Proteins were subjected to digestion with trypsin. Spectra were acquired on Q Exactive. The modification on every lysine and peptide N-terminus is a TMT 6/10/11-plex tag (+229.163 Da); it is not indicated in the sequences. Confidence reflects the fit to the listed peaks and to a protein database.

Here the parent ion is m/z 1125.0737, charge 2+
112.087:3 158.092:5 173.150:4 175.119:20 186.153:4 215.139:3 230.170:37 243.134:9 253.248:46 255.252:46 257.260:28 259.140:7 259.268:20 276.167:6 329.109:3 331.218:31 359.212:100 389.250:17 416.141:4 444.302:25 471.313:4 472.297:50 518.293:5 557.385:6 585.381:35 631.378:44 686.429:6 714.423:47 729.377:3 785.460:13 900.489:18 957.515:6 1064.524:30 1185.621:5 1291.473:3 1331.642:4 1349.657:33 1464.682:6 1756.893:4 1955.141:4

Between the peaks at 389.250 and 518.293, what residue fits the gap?
The spacing of 129.043 matches glutamate (E), whose residue mass is 129.043.

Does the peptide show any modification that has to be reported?
Yes, it has deamidation on N6.

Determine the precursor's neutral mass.
By the relation M = (m/z − 1.00728) × 2, M is 2248.133 Da.

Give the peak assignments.
mz,ion
175.119,y1 +R
276.167,y2 +T
389.250,y3 +I
518.293,y4 +E
631.378,y5 +L
1064.524,y10
1349.657,y13 +GLD
1464.682,y14 +N[Deamidated]
359.212,b1 +E
472.297,b2 +I
585.381,b3 +L
714.423,b4 +E
785.460,b5 +A
900.489,b6 +N[Deamidated]
957.515,b7 +G
1185.621,b9 +LD
158.092,y1-NH3
259.140,y2-NH3
729.377,y6-NH3
1331.642,y13-H2O
331.218,a1
444.302,a2
557.385,a3
686.429,a4
215.139,IT internal
243.134,LE internal
112.087,immonium R-NH3
230.170,intact tag

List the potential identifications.
- EILEAN[Deamidated]GLDSSGSDLEITR (confidence 0.99)

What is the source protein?
Poly [ADP-ribose] polymerase (KIW84_074439, A0A9D4VTX5, Pisum sativum), residues 80 to 98.

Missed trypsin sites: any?
No.

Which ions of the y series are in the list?
y1, y2, y3, y4, y5, y10, y13 and y14.